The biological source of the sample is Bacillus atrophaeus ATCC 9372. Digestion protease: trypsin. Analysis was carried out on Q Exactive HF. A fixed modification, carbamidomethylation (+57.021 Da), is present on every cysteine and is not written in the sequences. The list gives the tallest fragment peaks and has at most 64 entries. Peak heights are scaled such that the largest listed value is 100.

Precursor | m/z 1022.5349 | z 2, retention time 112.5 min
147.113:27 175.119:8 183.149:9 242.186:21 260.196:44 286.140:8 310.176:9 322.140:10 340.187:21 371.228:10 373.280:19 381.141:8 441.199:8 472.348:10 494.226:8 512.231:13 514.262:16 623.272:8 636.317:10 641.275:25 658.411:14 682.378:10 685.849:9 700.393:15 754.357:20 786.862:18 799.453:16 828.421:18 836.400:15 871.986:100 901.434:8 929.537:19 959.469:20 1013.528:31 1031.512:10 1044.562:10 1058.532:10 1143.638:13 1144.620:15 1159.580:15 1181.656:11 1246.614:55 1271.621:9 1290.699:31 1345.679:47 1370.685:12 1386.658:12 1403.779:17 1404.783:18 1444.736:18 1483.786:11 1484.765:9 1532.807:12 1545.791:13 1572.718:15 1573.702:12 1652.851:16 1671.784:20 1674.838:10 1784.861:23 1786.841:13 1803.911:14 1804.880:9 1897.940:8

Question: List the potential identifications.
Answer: EGDPLEIFVDRDGEVILK (very high)

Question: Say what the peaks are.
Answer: y1 = 147.11, y2-H2O = 242.19, y2 = 260.20, internal GEV = 286.14, internal PLE = 340.19, y3 = 373.28, b4-H2O = 381.14, y4 = 472.35, b5-H2O = 494.23, b5 = 512.23, b6-H2O = 623.27, b11(2+) = 636.32, b6 = 641.28, y6 = 658.41, b7 = 754.36, b14(2+) = 786.86, b15(2+) = 836.40, y15(2+) = 871.99, b8 = 901.43, y8 = 929.54, precursor-H2O(2+) = 1013.53, y9 = 1044.56, y10 = 1143.64, b11 = 1271.62, y11 = 1290.70, b12 = 1386.66, y12 = 1403.78, y12+i = 1404.78, y13 = 1532.81, b14 = 1572.72, b15 = 1671.78, b16 = 1784.86, b17 = 1897.94

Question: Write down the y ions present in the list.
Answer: y1, y2, y3, y4, y6, y8, y9, y10, y11, y12, y13 and y15.

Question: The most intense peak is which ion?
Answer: m/z 871.986, ion y15(2+), the last 15 residues (PLEIFVDRDGEVILK), charge 2+.

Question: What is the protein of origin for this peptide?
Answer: Transcriptional regulator for sigma-G-dependent genes (BATR1942_18890, A0ABM5M3G8), residues 30 to 47.